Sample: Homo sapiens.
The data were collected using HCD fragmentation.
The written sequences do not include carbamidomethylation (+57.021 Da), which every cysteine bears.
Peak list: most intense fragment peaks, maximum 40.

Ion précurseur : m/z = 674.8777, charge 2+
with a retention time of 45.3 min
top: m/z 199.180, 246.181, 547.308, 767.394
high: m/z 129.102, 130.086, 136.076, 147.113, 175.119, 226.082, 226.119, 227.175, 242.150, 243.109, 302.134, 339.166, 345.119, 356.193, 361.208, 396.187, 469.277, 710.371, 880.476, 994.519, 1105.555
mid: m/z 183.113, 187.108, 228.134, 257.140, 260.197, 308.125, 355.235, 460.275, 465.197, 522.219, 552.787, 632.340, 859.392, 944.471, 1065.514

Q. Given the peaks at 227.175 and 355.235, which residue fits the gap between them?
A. It works out to 128.060, which fits glutamine (Q) (residue mass 128.059).

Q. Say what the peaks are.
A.
129.102 → y_1-H2O
130.086 → y_1-NH3
136.076 → Imm-Y
147.113 → y_1
187.108 → int. SV
199.180 → a_2
227.175 → b_2
228.134 → int. NL
242.150 → int. LQ
243.109 → int. QN
246.181 → y_2
302.134 → int. SVD
308.125 → int. GYS
355.235 → b_3
356.193 → int. LQN
361.208 → y_3
460.275 → y_4
465.197 → int. YSVD
469.277 → b_4
547.308 → y_5
552.787 → y_10-H2O^2
710.371 → y_6
767.394 → y_7
880.476 → y_8
994.519 → y_9
1105.555 → y_10-NH3

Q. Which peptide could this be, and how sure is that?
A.
1. LLQNLGYSVDVK (near certain)

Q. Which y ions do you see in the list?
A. y1, y2, y3, y4, y5, y6, y7, y8 and y9.